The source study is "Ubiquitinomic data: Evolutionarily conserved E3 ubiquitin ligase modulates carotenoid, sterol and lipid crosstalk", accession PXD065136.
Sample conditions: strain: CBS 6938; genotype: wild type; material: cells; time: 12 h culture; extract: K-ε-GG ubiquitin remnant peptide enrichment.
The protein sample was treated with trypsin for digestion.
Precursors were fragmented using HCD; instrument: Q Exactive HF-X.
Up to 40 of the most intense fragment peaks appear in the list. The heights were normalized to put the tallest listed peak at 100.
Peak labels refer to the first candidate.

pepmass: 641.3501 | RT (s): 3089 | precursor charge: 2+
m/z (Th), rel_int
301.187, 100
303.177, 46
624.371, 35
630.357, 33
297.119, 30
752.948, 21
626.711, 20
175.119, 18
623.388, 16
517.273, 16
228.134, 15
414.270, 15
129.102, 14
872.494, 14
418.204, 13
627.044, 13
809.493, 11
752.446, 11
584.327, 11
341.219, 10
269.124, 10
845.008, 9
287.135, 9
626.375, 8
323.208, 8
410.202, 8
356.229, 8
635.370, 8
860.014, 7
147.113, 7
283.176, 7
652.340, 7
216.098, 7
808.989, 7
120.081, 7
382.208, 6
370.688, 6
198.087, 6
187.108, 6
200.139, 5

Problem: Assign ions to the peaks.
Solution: y1 at 175.119, a3 at 269.124, b3 at 297.119, y2 at 303.177, a4 at 382.208, b4 at 410.202, y3 at 418.204, y4 at 517.273, y5 at 630.357, b5 at 652.340, y6 at 872.494

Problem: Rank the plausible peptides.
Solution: (-17.03)-QGQLK(+114.04)IVDQR
Assignment confidence: 99%